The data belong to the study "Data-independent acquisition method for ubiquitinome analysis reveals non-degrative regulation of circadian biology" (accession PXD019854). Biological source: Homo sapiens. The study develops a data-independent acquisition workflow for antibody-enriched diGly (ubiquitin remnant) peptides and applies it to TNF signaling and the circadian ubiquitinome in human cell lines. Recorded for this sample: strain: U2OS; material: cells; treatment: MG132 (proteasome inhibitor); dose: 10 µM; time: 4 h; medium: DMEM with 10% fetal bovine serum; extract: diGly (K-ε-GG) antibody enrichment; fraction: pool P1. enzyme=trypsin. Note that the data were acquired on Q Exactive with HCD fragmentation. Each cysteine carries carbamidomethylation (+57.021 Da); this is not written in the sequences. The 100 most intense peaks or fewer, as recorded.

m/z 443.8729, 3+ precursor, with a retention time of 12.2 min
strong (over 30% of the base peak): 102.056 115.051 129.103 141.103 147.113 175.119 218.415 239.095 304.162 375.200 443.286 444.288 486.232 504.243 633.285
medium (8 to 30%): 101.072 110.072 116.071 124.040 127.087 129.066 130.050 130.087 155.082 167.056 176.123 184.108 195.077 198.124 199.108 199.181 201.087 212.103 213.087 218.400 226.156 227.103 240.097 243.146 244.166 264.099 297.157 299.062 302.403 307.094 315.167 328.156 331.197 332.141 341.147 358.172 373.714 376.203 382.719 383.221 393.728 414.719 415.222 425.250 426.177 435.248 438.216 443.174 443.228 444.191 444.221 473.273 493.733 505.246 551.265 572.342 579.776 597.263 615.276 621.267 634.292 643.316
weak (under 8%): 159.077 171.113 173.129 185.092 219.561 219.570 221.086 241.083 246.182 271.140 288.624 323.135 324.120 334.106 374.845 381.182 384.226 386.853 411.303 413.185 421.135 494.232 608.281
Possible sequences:
1) NPENK(gg)EEAER (confident)
Modified residues: a diglycine remnant of ubiquitin on K5; Chemical formula: C52H84N18O23; Calculated monoisotopic mass: 1328.5957 Da; Mass error: +0.9 ppm; Neutral mass: 1328.597 Da
Fragment assignments:
175.12 y1
304.16 y2
375.20 y3
504.24 y4
633.29 y5
438.22 y6++
608.28 y9++
212.10 b2
341.15 b3
358.17 y3-NH3
486.23 y4-H2O
615.28 y5-H2O
195.08 b2-NH3
323.14 b3-H2O
324.12 b3-NH3
184.11 a2
102.06 imm E
176.12 y1 isotope
376.20 y3 isotope
505.25 y4 isotope
634.29 y5 isotope